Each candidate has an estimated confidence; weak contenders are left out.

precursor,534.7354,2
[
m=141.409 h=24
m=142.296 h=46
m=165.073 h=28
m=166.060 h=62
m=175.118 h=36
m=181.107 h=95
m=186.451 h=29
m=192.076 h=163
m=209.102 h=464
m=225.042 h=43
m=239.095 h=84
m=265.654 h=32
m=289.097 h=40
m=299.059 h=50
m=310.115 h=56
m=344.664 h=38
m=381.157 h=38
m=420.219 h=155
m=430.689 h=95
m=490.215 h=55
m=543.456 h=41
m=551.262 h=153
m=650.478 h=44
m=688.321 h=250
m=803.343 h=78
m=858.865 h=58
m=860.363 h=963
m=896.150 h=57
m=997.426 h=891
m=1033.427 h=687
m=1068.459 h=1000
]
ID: AHGDHMASSR 99%
PTMs: none | Formula: C41H65N17O15S | Precursor mass error: -0.4 ppm | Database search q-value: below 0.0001 | From protein: Probable ATP-dependent RNA helicase DDX20 (DDX20, Q9UHI6) | Location: 488-497 | Order taken from the database: A7-S9
Fragment assignments:
175.118: y1
420.219: y4
551.262: y5
688.321: y6
344.664: y6 2+
803.343: y7
860.363: y8
430.689: y8 2+
997.426: y9
209.102: b2
381.157: b4
490.215: y9-H2O 2+
181.107: a2
1068.459: precursor
310.115: internal HGD

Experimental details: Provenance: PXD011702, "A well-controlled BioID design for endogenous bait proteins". Organism(s): Homo sapiens. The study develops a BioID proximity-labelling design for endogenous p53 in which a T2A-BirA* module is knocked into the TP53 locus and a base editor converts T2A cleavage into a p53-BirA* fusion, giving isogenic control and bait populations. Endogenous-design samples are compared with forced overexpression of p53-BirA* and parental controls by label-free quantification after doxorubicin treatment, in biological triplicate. Recorded for this sample: strain: HCT116; material: cells; treatment: doxorubicin and biotin; dose: doxorubicin 1 µM; biotin 50 µM; time: 24 h; medium: McCoy's 5A with dialyzed FBS; extract: streptavidin enrichment of biotinylated proteins. Digestion was done with trypsin. The experiment used Q Exactive as its mass spectrometer. Fragment peaks have been charge-reduced to 1+ wherever their charge could be determined.